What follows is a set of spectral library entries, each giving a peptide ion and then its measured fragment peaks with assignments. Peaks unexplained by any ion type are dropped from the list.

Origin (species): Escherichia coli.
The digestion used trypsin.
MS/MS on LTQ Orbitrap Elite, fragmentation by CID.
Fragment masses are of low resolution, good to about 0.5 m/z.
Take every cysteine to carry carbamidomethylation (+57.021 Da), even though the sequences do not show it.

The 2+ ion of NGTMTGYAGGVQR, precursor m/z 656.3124
1119.39/8% b12-H2O
1040.48/23% y10 13C
1039.36/34% y10
908.30/74% y9
808.40/20% y8 13C
807.22/96% y8
796.34/15% b8
751.37/12% y7 13C
750.24/34% y7
725.19/15% b7
707.23/29% b7-H2O
647.06/37% parent-H2O²⁺
588.26/23% y6 13C
587.14/88% y6
545.07/10% b6-NH3
517.12/37% y5 13C
516.17/100% y5
487.13/14% b5-H2O
459.13/43% y4
442.17/9% y4-NH3
385.96/22% b4-H2O
302.98/42% y2
272.98/18% b3
255.11/55% b3-H2O
Conf.: 99%

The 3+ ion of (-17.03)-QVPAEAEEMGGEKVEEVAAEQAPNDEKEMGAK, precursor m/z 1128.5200
1866.70/13% b18
1697.75/14% b16 13C
1696.81/11% b16
1568.26/10% b15 13C
1567.41/12% b15
1517.68/8% y14
1446.71/11% y13
1438.57/16% b14 or y27²⁺
1317.63/14% y12
1211.43/9% b12
1190.55/18% y11 13C
1189.48/19% y11
1118.37/100% y10
1102.46/6% y10-NH3 13C
1101.29/21% y10-NH3
1100.52/6% y10-H2O
1058.70/6% y30³⁺
968.31/8% b9
898.29/6% b17²⁺
837.35/8% b8
793.48/7% y7 13C
792.48/22% y7
559.35/30% y10²⁺
535.44/12% y5
508.13/8% b5
406.09/10% y4
Conf.: 99%

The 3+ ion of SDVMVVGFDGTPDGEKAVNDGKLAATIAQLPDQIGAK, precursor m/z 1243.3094
1804.85/12% b18
1695.12/15% y17
1509.87/12% y15
1396.63/18% y14
1389.74/17% y28²⁺
1326.68/36% y13 13C
1325.64/50% y13
1311.15/14% y26²⁺
1255.82/10% y12 13C
1254.76/40% y12
1153.59/20% y11
1090.53/19% b11-H2O
1041.67/46% y10 13C
1040.52/100% y10
969.64/22% y9
953.73/19% y9-NH3 13C
952.55/51% y9-NH3
950.27/15% b9
841.43/32% y8
729.28/33% y7 13C
728.32/88% y7
631.44/22% y6 or b6
613.39/10% y6-H2O or b6-H2O
532.22/23% b5
516.43/15% y5
485.57/9% y9²⁺
433.27/11% b4
415.23/18% b4-H2O
Conf.: 99%

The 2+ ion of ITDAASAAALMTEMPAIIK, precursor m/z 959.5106
1771.69/14% b18
1659.79/18% b17 13C
1658.76/24% b17
1378.47/22% b14 13C
1377.54/52% b14
1359.55/20% b14-H2O or y13
1289.55/20% y12 13C
1288.56/35% y12
1247.46/13% b13 13C
1246.55/21% b13
1228.52/20% b13-H2O
1218.60/10% y11 13C
1217.61/33% y11
1199.62/5% y11-H2O
1147.70/10% y10 13C
1146.52/58% y10
1128.48/6% y10-H2O
1117.48/14% b12
1034.44/21% y9 13C
1033.47/68% y9
1017.59/7% b11 13C
1016.46/31% b11
1015.43/11% y9-H2O
998.45/10% b11-H2O
903.44/32% y8 13C
902.41/69% y8
885.38/31% b10
867.34/12% b10-H2O
801.38/47% y7
783.48/6% y7-H2O
773.55/5% b9 13C
772.37/36% b9
754.28/16% b9-H2O
701.39/7% b8
683.27/16% b8-H2O
672.35/81% y6
630.31/9% b7
612.25/15% b7-H2O
542.25/15% y5 13C
541.32/100% y5
373.40/7% y3
Conf.: 99%

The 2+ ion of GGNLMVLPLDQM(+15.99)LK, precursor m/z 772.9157
1203.55/13% y10
1073.59/6% y9 13C
1072.51/20% y9
974.66/19% y8 13C
973.52/52% y8
861.41/27% y7 13C
860.39/100% y7
754.40/10% a8
685.34/35% b7
669.30/14% b7-NH3 13C
668.31/45% b7-NH3
667.38/7% b7-H2O
651.19/2% y5 13C
650.25/7% y5
572.14/19% b6
556.34/6% b6-NH3 13C
555.22/30% b6-NH3
535.26/3% y4
473.25/8% b5
456.13/17% b5-NH3
455.23/5% b5-H2O
342.12/6% b4
314.07/6% a4
Conf.: 99%